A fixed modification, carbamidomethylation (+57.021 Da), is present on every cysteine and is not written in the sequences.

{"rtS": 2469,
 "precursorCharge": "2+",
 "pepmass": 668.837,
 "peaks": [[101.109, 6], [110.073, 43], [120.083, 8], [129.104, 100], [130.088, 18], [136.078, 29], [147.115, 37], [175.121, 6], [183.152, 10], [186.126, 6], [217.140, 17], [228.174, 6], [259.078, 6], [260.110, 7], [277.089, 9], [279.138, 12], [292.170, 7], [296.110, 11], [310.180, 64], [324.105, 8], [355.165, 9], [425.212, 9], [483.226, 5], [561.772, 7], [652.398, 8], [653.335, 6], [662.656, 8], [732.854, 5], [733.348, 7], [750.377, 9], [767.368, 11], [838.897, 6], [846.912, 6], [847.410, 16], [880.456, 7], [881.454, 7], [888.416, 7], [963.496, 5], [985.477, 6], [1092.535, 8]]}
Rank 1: MIENVYQHFR, 0.90
Modifications: none
Calculated monoisotopic mass: 1335.6394 Da
Intensity explained: 24%
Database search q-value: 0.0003
Order not fixed by the main ion series: M1-I2, N4-V5, Y6-F9
Peak assignments:
Imm-H: 110.073
Imm-F: 120.083
Imm-Y: 136.078
y1: 175.121
a2: 217.140
y5-NH3: 733.348
y5: 750.377
y7: 963.496
y8: 1092.535

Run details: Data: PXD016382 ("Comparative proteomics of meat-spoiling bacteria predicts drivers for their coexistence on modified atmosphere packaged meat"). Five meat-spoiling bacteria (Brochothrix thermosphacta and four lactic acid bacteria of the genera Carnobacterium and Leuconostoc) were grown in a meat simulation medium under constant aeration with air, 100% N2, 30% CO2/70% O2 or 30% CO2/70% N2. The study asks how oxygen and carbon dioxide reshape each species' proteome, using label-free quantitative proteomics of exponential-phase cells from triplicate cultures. Experimental condition: material: bacterial cells; medium: meat simulation medium; time: exponential growth phase. Proteins were cut into peptides with trypsin. Spectra were acquired by HCD fragmentation; the instrument was Q Exactive HF-X.